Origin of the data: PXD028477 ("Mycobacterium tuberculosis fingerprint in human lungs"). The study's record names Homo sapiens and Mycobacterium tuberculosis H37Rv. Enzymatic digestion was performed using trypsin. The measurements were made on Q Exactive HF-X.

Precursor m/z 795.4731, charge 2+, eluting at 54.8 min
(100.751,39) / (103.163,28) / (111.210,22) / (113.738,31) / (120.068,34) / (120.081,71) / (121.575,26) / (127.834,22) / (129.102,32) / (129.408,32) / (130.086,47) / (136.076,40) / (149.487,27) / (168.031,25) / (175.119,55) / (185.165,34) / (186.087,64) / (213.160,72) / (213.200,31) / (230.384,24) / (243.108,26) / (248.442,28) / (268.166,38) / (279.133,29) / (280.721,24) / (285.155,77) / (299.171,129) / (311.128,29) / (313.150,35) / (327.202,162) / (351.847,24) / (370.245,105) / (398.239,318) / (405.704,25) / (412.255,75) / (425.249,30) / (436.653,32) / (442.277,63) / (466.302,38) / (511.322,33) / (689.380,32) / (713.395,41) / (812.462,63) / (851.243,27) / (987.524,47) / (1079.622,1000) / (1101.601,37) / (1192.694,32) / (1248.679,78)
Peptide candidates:
  IVNAIPAVVAAEPGIR, 99%
Modified residues: none
Monoisotopic mass: 1588.9301 Da
Precursor mass error: +1.0 ppm
Matched intensity: 67%
Backbone bonds with an ion: 8 of 15
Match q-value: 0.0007
What each peak is: 175.12 [y1]; 185.17 [a2]; 186.09 [int. NA]; 213.16 [b2]; 268.17 [int. PAV]; 285.16 [int. VNA]; 299.17 [int. NAI]; 327.20 [b3]; 370.25 [a4]; 398.24 [b4]; 425.25 [y4-NH3]; 442.28 [y4]; 511.32 [b5]; 713.40 [y7]; 812.46 [y8]; 1079.62 [y11]; 1192.69 [y12]